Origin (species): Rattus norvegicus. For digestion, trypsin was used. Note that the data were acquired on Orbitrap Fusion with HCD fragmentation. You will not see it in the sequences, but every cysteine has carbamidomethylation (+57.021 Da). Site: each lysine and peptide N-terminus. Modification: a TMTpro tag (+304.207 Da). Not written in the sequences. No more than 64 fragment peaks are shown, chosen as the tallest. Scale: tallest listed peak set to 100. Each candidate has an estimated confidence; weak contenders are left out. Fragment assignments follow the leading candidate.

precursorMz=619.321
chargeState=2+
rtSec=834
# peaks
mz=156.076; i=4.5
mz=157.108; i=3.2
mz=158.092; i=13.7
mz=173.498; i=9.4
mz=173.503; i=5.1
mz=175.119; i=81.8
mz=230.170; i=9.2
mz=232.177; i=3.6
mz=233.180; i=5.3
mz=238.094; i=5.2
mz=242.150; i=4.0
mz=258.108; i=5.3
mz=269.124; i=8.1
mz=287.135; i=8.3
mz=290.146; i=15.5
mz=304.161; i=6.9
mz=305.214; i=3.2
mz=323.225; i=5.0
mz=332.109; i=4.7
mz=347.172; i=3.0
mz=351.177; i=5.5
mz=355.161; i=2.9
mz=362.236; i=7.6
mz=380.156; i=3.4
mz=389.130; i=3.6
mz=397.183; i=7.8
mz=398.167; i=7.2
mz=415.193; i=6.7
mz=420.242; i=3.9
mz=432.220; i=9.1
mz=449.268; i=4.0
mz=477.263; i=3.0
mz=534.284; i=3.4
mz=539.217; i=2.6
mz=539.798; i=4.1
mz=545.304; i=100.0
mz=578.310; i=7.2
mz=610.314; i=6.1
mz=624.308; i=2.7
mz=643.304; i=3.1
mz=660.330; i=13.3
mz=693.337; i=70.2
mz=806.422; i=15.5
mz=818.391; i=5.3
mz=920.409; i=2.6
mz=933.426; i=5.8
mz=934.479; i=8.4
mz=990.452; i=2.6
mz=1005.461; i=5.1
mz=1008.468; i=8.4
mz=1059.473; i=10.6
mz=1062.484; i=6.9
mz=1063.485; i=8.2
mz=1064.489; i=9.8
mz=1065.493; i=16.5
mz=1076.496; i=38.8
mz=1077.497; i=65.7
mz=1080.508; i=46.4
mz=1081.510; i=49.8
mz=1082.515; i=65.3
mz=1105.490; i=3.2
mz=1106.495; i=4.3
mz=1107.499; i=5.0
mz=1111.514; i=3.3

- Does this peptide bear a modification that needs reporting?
  No, nothing to report.

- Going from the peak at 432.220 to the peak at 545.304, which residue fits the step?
  The peaks are 113.084 apart, matching leucine or isoleucine (L/I) with residue mass 113.084.

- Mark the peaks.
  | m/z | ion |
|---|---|
| 175.119 | y1 +R |
| 304.161 | y2 +E |
| 432.220 | y3 +Q |
| 545.304 | y4 +I |
| 660.330 | y5 +D |
| 362.236 | b1 +G |
| 449.268 | b2 +S |
| 578.310 | b3 +E |
| 693.337 | b4 +D |
| 806.422 | b5 +I |
| 934.479 | b6 +Q |
| 157.108 | y1-H2O |
| 158.092 | y1-NH3 |
| 287.135 | y2-NH3 |
| 415.193 | y3-NH3 |
| 643.304 | y5-NH3 |
| 610.314 | precursor-H2O++ |
| 242.150 | internal IQ |
| 258.108 | internal QE |
| 332.109 | internal SED |
| 305.214 | intact tag |

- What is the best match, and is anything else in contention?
  GSEDIQER
How sure: 99%